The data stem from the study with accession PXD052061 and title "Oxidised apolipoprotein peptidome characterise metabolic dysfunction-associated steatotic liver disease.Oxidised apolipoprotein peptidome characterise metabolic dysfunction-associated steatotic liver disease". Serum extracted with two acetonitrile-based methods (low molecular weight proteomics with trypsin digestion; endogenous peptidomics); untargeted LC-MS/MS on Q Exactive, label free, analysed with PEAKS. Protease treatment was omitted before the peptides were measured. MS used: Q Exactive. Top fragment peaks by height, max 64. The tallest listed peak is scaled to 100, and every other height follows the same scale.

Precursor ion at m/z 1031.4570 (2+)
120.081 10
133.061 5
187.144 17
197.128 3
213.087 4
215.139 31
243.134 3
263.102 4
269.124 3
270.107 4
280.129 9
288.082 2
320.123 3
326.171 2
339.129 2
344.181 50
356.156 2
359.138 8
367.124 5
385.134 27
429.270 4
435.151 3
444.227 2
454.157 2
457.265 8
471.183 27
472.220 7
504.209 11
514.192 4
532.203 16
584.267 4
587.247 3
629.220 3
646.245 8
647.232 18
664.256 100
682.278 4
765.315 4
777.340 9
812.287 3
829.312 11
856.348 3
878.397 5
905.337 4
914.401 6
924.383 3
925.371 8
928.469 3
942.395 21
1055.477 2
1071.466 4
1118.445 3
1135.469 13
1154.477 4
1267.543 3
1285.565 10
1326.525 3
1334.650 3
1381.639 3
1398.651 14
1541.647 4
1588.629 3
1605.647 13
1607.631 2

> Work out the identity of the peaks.
664.256: y6+, 344.181: b3+, 215.139: b2+, 385.134: int PDGD, 471.183: int PGNSD, 647.232: y6-NH3+, 187.144: a2+, 532.203: int PDGDF, 1398.651: b13+, 1605.647: y15+, 1135.469: y10+, 1285.565: b12+, 120.081: imm F, 280.129: y2+, 777.340: y7+, 359.138: int PNM[Oxidation], 457.265: b4+, 646.245: y6-H2O+, 472.220: int PNM[Oxidation]I, 133.061: y1+, 270.107: int PDG, 213.087: int DP, 263.102: y2-NH3+, 429.270: a4+, 1541.647: y15-CH4SO+, 1071.466: y10-CH4SO+, 1381.639: b13-NH3+, 435.151: y4-NH3+, 243.134: int LE, 924.383: y8+, 1118.445: y10-NH3+, 197.128: b2-H2O+, 320.123: int GDF, 269.124: int PGN, 1588.629: y15-NH3+, 1334.650: b13-CH4SO+, 288.082: int DGD, 356.156: int PGNS, 326.171: b3-H2O+

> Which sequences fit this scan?
  TLEIPGNSDPNM[Oxidation]IPDGDFN - 99%

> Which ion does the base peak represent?
You are looking at y6+ at m/z 664.256, which corresponds to the last 6 residues (PDGDFN), charge 1+.